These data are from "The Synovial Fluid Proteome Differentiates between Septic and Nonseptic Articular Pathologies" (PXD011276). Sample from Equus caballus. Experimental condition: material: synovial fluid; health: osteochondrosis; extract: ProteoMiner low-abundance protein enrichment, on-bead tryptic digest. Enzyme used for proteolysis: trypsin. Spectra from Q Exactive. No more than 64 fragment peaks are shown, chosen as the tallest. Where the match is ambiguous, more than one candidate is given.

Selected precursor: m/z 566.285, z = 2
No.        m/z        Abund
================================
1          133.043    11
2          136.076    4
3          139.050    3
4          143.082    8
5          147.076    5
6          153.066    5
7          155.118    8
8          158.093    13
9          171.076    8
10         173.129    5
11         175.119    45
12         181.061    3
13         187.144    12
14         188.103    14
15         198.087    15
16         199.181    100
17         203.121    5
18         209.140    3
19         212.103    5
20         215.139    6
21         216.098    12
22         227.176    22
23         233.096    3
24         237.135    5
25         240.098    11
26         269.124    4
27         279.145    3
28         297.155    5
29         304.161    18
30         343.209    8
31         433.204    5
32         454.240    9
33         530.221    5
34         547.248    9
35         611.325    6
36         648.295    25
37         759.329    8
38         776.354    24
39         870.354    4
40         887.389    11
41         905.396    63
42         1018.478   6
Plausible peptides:
  LIEQTNEER: 99%
Modified residues: none
Chemical formula: C46H78N14O19
Monoisotopic mass: 1130.5568 Da
Explained intensity: 73%
Bond coverage: 8 of 8
Precursor neutral mass: 1130.555 Da
Assigned peaks: a2 (199.18) | y7 (905.40) | y1 (175.12) | y5 (648.30) | y6 (776.35) | b2 (227.18) | y2 (304.16) | int(TN-H2O) (198.09) | int(TN-CO) (188.10) | y1-NH3 (158.09) | int(TN) (216.10) | y7-H2O (887.39) | y4 (547.25) | y6-NH3 (759.33) | y8 (1018.48) | y4-NH3 (530.22) | y3 (433.20)